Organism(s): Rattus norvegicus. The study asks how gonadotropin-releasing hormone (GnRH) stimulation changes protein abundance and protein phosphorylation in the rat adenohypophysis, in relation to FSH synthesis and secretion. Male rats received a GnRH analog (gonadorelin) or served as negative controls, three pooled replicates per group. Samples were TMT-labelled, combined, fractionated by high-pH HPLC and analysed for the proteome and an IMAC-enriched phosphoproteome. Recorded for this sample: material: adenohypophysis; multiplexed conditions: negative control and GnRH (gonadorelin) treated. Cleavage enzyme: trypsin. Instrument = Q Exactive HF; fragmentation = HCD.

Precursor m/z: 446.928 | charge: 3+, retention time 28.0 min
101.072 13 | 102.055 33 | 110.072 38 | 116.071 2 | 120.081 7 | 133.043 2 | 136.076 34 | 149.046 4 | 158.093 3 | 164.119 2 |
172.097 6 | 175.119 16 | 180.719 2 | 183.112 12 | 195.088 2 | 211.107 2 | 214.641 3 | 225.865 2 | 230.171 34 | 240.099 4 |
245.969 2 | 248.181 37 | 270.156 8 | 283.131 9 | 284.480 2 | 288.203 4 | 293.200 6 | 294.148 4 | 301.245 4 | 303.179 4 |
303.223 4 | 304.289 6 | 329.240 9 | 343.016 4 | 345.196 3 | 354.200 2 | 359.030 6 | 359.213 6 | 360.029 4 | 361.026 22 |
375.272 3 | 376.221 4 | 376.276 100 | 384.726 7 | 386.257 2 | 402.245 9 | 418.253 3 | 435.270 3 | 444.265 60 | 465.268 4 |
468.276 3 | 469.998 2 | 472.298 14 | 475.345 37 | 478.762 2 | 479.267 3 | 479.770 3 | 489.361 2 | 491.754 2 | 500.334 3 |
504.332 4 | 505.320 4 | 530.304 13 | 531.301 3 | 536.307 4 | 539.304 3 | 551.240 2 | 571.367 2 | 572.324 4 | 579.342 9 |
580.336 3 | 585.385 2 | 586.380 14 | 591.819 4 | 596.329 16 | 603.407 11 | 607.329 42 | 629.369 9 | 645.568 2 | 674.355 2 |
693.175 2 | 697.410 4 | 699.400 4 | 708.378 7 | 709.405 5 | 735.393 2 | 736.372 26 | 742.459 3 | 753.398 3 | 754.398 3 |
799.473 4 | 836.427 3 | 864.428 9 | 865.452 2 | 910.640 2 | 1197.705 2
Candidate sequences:
- (+229.16)-VDYEQVK(+229.16): 99%
Modifications: a TMT 6/10/11-plex tag on the N-terminus and a TMT 6/10/11-plex tag on K7 | Elemental formula: C55[13C]8H101N11[15N]2O18 | Theoretical neutral mass: 1337.7597 Da | Cleavages seen: 6 of 6 | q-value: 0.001 | From protein: non-specific serine/threonine protein kinase (Mapkapk2, Q80ZF4) | Location: 351-357 | Precursor neutral mass: 1337.762 Da | Stretches of unproven order: none
Assignments:
ion	m/z
imm Q	101.07
imm E	102.06
imm Y	136.08
intact tag	230.17
a1	301.25
b1	329.24
y1	376.28
b2	444.27
y2	475.35
y3-NH3	586.38
y3	603.41
b3	607.33
a4	708.38
b4	736.37
b5	864.43